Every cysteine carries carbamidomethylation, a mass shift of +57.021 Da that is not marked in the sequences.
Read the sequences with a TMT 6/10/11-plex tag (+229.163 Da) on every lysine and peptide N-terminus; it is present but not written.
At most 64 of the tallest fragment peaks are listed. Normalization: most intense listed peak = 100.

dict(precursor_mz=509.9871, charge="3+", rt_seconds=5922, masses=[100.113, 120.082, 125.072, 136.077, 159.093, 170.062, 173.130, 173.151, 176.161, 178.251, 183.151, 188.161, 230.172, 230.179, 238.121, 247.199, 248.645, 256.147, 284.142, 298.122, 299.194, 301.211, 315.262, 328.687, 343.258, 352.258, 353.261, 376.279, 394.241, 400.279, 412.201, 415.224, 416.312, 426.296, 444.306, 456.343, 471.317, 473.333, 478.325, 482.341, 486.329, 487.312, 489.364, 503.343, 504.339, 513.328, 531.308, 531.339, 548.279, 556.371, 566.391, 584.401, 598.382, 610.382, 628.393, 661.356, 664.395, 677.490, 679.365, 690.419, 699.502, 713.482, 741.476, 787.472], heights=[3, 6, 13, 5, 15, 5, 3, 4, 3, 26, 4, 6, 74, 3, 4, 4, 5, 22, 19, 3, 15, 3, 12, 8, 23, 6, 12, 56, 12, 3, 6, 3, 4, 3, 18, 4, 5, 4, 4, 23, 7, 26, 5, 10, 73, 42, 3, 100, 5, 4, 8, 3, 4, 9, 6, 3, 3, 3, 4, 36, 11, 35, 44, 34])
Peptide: LTSPLPWQK, probability 0.99
Calculated monoisotopic mass: 1526.9226 Da; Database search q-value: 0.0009; Protein match: histidine kinase (Dhaf_1865, B8FQL6); Protein positions: 112-120; Species: Desulfitobacterium hafniense; Precursor neutral mass: 1526.939 Da
Fragment ions:
159.09 → immonium W
230.17 → cleaved tag
256.15 → int. PW-CO
284.14 → int. PW
315.26 → a1
343.26 → b1
376.28 → y1
394.24 → y4 2+
412.20 → int. PWQ
416.31 → a2
426.30 → b2-H2O
444.31 → b2
486.33 → y2-H2O
487.31 → y2-NH3
503.34 → a3
504.34 → y2
513.33 → b3-H2O
531.34 → b3
610.38 → b4-H2O
628.39 → b4
690.42 → y3
713.48 → a5
741.48 → b5
787.47 → y4

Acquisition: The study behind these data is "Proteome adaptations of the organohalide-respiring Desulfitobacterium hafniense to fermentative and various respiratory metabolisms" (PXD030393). The biological material was derived from Desulfitobacterium hafniense DCB-2. Experimental condition: strain: DCB-2; material: cells; extract: OFF-Gel peptide fraction; fraction: 12. Protease used: trypsin. Instrument used: Orbitrap Fusion Lumos. Fragmentation used: HCD.